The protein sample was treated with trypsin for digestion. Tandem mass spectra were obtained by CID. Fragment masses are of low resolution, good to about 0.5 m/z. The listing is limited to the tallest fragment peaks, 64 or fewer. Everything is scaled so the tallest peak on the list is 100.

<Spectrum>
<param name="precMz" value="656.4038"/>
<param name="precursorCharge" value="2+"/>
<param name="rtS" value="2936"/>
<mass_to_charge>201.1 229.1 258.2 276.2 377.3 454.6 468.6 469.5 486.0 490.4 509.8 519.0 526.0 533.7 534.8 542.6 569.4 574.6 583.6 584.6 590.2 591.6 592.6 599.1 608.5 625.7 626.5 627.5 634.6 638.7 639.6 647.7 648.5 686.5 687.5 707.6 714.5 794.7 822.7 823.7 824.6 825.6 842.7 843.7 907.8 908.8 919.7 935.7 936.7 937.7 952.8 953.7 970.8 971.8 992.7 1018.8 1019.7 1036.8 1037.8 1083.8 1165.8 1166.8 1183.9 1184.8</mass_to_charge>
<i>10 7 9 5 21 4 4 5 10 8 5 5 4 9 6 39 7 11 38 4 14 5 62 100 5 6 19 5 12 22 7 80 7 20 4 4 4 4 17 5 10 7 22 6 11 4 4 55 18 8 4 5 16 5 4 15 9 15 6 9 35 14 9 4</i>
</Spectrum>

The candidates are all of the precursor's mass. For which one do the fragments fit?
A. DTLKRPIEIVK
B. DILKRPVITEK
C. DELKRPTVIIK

B
The counts of b and y ions that match are 6 for A, 19 for B and 5 for C.

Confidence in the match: secure
Peak identities: 201.1 (a2), 276.2 (y2), 377.3 (y3), 486.0 (y8++), 490.4 (y4), 533.7 (y9-H2O++), 542.6 (y9++), 583.6 (b10++), 590.2 (y10-H2O++), 599.1 (y10++), 608.5 (b5-H2O), 626.5 (b5), 627.5 (b5 iso1), 647.7 (p-H2O++), 686.5 (y6), 687.5 (y6 iso1), 794.7 (a7), 822.7 (b7), 823.7 (b7 iso1), 824.6 (y7-H2O), 842.7 (y7), 843.7 (y7 iso1), 907.8 (a8), 935.7 (b8), 936.7 (b8 iso1), 952.8 (y8-H2O), 953.7 (y8-NH3), 970.8 (y8), 971.8 (y8 iso1), 1018.8 (b9-H2O), 1036.8 (b9), 1037.8 (b9 iso1), 1083.8 (y9), 1165.8 (b10), 1166.8 (b10 iso1)